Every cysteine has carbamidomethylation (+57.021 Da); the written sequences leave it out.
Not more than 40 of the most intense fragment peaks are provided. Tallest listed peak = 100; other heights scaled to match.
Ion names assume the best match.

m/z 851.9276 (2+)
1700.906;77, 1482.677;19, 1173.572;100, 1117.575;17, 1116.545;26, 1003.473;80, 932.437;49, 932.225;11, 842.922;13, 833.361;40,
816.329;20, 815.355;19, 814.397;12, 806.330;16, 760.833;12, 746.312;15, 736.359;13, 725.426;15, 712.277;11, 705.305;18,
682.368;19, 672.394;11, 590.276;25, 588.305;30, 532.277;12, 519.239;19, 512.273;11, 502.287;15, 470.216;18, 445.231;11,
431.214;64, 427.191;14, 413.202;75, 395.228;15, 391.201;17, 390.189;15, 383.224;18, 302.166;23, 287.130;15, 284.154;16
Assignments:
y4: 519.24
y5 +A: 590.28
y6 +D: 705.31
y7 +Q: 833.36
y8 +V: 932.44
y9 +A: 1003.47
y10 +I: 1116.55
y11 +G: 1173.57
b3 +SIT: 302.17
b4 +E: 431.21
y7-H2O: 815.36
y7-NH3: 816.33
b4-H2O: 413.20
b5-H2O: 512.27
b7-H2O: 682.37
parent-H2O^2: 842.92
Sequences that fit:
  SITEVGIAVQDAEDQK (prob. 0.99)
PTMs: none
Chemical formula: C71H119N19O29
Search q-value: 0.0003
Species: Mus musculus
Neutral mass: 1701.841 Da

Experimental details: The sample material stems from Mus musculus. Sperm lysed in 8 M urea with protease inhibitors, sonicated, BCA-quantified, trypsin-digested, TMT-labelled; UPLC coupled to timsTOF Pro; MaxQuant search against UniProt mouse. Sample conditions: material: sperm from caudal epididymis; time: 8 weeks old; multiplexed genotypes: Tmem232 knockout and wild type. Protein digestion was performed with trypsin. The spectra were recorded on timsTOF Pro. Multiply charged fragments may be listed at their singly charged m/z, since the data were charge-deconvoluted.